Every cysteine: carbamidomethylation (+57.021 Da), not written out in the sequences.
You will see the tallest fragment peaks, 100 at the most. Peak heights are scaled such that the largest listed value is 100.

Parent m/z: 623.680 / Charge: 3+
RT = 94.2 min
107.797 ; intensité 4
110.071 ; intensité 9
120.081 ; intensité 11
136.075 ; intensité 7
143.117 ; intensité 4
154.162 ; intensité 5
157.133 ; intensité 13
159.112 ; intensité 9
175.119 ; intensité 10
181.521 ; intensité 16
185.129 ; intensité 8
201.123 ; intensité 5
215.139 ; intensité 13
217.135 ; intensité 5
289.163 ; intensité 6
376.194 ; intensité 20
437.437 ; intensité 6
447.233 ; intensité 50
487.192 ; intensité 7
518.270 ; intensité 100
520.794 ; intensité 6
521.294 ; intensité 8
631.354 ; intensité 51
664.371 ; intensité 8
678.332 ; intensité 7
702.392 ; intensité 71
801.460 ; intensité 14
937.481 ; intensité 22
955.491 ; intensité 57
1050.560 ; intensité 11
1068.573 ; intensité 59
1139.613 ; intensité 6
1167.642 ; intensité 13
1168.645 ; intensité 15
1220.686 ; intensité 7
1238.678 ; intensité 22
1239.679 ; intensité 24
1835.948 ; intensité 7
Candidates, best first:
* EILLHSFDIVAIAASNR (99%)
Bonds covered: 9 of 16 | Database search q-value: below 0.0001 | Protein match: Transmembrane protein (TGME49_226690, S8G627) | Organism: Toxoplasma gondii | Order taken from the database: E1-D8
Assigned peaks: 175.119 is y1 +R, 289.163 is y2 +N, 376.194 is y3 +S, 447.233 is y4 +A, 518.270 is y5 +A, 631.354 is y6 +I, 702.392 is y7 +A, 801.460 is y8 +V, 955.491 is b8, 1068.573 is b9 +I, 1167.642 is b10 +V, 1238.678 is b11 +A, 937.481 is b8-H2O, 1050.560 is b9-H2O, 215.139 is a2, 157.133 is internal AI-CO, 185.129 is internal AI, 487.192 is internal HSFD, 110.071 is imm. H, 120.081 is imm. F, 1168.645 is b10 M+1, 1239.679 is b11 M+1

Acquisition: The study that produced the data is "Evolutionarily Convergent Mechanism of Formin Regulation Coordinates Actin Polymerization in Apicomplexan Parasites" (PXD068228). Species of origin: Toxoplasma gondii ME49. Sample details: strain: ME49; extract: in-gel tryptic digest. The proteins underwent trypsin digestion. Acquisition was done on Orbitrap Eclipse.